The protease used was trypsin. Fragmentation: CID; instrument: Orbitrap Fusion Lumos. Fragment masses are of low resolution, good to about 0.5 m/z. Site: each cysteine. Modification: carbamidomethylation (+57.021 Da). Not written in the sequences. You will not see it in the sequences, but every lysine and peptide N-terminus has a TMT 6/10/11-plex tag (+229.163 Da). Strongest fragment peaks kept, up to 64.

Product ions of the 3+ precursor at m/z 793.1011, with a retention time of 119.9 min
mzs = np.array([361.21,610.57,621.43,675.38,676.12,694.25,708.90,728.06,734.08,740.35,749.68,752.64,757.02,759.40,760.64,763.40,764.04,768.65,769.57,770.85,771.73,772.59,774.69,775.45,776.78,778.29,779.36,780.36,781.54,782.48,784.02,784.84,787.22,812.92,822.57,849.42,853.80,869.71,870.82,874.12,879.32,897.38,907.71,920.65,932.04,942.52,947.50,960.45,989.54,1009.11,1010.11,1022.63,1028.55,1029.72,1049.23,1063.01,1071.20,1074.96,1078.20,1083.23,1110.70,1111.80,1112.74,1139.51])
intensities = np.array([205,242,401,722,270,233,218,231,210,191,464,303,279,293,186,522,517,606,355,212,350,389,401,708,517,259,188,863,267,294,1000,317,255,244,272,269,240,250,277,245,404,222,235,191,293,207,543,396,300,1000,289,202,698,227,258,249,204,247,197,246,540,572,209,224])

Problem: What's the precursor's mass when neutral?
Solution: Multiplying (m/z − 1.00728) by 3 gives a neutral mass of 2376.281 Da.

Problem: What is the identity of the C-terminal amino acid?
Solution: Lysine (K)

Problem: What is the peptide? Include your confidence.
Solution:
1. MPYLKEEPYFGMGK | 0.99

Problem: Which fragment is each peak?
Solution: 361.21 = b1, 621.43 = y4 or b3, 675.38 = b7++, 768.65 = y5, 769.57 = y5 isotope, 787.22 = parent-H2O+++, 822.57 = y10++, 879.32 = y11++ or b10++, 907.71 = b11++, 960.45 = y12++, 1009.11 = y13++, 1028.55 = y7, 1029.72 = y7 isotope

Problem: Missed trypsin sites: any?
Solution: Yes: after K5 (1 in all).

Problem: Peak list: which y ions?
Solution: y5, y7, y10, y12 and y13.